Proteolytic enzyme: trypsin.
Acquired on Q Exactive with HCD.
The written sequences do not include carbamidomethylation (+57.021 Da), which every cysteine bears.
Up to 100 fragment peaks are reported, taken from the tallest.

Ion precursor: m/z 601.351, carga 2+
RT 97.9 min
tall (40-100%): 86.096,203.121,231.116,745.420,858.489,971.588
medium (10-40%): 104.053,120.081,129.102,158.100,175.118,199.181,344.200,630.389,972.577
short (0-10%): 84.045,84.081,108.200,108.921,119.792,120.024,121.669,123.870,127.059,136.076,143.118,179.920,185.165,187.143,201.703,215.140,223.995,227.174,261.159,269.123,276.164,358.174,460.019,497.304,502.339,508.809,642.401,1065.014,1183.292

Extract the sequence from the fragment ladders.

The precursor sits at m/z 601.351 with charge 2+, so the neutral mass is 1200.687 Da.

y series read C-terminus first; origin at water plus a proton (19.018):
y1 175.118: +156.100 = R
y2 276.164: +101.046 = T
y4 502.339: +226.175 = possibly L/I + L/I
y5 630.389: +128.050 = Q
y6 745.420: +115.031 = D
y7 858.489: +113.069 = L/I
y8 971.588: +113.099 = L/I
From the final y ion to the whole peptide (MH+): 230.11 = tentatively E + T, or M + V, order unknown

In the b series, reading runs from the N-terminus and begins at a proton (1.007):
b2 231.116: +230.109 = tentatively E + T, or M + V, order unknown
b3 344.200: +113.084 = L/I

The steps fix (230.109 Da)LLDQ(226.175 Da)TR, where a mass stands for residues that they leave open. Each L may be isoleucine.

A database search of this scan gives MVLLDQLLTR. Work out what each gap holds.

The gap of 230.109 is MV, calculated 230.109.
The gap of 226.175 is LL, calculated 226.168.
Whole peptide: calculated 1200.690 Da, measured 1200.687.

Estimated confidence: confident
Peaks accounted for: 203.121 a2; 86.096 immonium L/I; 231.116 b2; 971.588 y8; 745.420 y6; 858.489 y7; 630.389 y5; 104.053 immonium M; 199.181 int(LL-CO); 344.200 b3; 175.118 y1; 502.339 y4; 227.174 int(LL); 215.140 int(LT); 187.143 int(LT-CO); 276.164 y2; 84.045 immonium Q-NH3